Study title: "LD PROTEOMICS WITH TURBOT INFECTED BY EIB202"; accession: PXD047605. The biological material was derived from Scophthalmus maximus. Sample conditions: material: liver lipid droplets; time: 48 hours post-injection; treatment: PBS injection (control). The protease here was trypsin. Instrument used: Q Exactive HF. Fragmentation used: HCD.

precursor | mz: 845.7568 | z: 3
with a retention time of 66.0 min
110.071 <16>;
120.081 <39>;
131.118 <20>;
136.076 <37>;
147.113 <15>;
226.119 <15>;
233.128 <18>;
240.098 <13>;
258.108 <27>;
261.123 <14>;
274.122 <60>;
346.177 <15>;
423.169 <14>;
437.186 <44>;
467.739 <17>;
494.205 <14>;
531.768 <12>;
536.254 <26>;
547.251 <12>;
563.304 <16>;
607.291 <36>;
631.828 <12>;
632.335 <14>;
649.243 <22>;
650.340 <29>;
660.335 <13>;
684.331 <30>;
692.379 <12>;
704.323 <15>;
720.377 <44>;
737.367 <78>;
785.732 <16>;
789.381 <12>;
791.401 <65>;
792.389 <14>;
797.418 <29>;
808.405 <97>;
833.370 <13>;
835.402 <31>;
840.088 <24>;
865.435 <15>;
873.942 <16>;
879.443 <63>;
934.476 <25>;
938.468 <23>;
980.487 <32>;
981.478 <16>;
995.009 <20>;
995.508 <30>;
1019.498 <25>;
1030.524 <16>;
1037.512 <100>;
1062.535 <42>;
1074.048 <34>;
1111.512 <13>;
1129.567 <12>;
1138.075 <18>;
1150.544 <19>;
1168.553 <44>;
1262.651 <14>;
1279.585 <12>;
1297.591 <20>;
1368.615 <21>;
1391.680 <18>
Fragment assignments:
- y6, 684.331
- y7 +L, 797.418
- y8 +H, 934.476
- y8²⁺, 467.739
- y10 +GA, 1062.535
- y10²⁺, 531.768
- y12 +SI, 1262.651
- y12²⁺, 631.828
- y13 +E, 1391.680
- y16²⁺ +QQV, 873.942
- y17²⁺ +E, 938.468
- y18²⁺ +L, 995.009
- y19²⁺ +A, 1030.524
- y20²⁺ +S, 1074.048
- y21²⁺ +Q, 1138.075
- y22³⁺ +P, 791.401
- b2 +YP, 261.123
- b5 +QSA, 547.251
- b6 +L, 660.335
- b7 +E, 789.381
- y3-NH3, 346.177
- y14-NH3²⁺, 737.367
- y16-NH3²⁺, 865.435
- y21-NH3²⁺, 1129.567
- a2, 233.128
- prec-NH3³⁺, 840.088
- immonium H, 110.071
- immonium Y, 136.076
- y12²⁺ iso1, 632.335
- y18²⁺ iso1, 995.508
Call: YPQSALEQQVESIGAHLSAYTSR
Confidence in the match: 99%
Other candidates: none
Modified residues: none | Formula: C110H171N31O38 | Mass error: +3.3 ppm | Intensity explained: 41% | Bond coverage: 13 of 22 | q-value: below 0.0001 | Observed mass: 2534.249 Da | Order not fixed by the main ion series: Q8-V10, S12-I13, G14-A15, S18-R23
Likely co-fragmented peptide: LC(cam)YVALDFEQEMGTAASSSSLEK (3+, m/z 846.06): y1 147.113, b2 274.122, b3 437.186, b4 536.254, y5 563.304, b5 607.291, y6 650.340, b6 720.377, y8 808.405, b7 835.402, y9 879.443, y10 980.487, y11 1037.512, b9 1111.512, y12 1168.553, y13 1297.591, b11 1368.615